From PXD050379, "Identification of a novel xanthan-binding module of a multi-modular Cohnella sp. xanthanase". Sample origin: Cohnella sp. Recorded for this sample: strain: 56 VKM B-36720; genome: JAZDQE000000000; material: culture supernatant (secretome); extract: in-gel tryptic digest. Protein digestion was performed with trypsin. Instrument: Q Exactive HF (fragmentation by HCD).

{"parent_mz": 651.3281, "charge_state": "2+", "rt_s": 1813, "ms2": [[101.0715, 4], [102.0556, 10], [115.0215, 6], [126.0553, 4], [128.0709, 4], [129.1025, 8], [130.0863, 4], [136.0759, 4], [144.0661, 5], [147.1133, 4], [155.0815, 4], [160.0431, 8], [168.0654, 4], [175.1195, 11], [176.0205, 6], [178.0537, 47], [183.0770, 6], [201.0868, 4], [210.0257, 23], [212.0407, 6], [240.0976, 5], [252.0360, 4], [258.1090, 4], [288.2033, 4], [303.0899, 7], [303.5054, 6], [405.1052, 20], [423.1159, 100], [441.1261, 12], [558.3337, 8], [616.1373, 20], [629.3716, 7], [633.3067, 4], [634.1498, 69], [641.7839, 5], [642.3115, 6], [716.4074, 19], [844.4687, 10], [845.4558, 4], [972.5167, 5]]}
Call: EAEQQSAAQALR (0.99)
Calculated monoisotopic mass: 1300.6371 Da
Backbone bonds with an ion: 8 of 11
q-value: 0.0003
Source protein: Ribonuclease 3 (rnc, A0ABT6TIZ4)
Order taken from the database: E1-A2, A8-A10
Annotated peaks: 175.12 = y1; 288.20 = y2; 558.33 = y5; 629.37 = y6; 716.41 = y7; 844.47 = y8; 972.52 = y9; 201.09 = b2; 183.08 = b2-H2O; 102.06 = a1; 642.31 = parent-H2O²⁺; 101.07 = Imm-Q